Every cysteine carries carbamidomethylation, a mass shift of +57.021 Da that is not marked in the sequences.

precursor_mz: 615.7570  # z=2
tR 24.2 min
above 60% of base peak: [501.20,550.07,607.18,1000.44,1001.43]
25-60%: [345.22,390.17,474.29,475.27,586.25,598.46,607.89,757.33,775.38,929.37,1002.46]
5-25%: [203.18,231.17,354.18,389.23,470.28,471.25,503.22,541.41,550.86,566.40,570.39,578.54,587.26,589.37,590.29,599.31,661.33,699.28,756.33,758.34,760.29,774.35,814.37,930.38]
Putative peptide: VMADDLDSGHNG
Posterior probability: 99%
Molecular formula: C48H75N15O21S | Calculated monoisotopic mass: 1229.4983 Da | Intensity explained: 51% | Backbone bonds with an ion: 7 of 11 | Observed mass: 1229.499 Da | Termini: one end was not made by the enzyme | Residues whose order the peaks leave open: S8-G12
Explained peaks:
ion	m/z
p-H2O++	607.18
y10	1000.44
y10++	501.20
y10 isotope	1001.43
y6	586.25
y9	929.37
a4	389.23
b2	231.17
y5	471.25
a2	203.18
y11++	566.40
b7	760.29
y8	814.37
y9 isotope	930.38
y7	699.28
y6 isotope	587.26

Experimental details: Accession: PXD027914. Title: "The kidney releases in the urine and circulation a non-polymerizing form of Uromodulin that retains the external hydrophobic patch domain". Sample organism: Homo sapiens. The sample: method: Orbitrap Fusion Lumos, chymotrypsin digest, CID. Proteins were proteolysed with chymotrypsin. Fragmentation method: CID. Fragment m/z values are accurate only to about 0.5.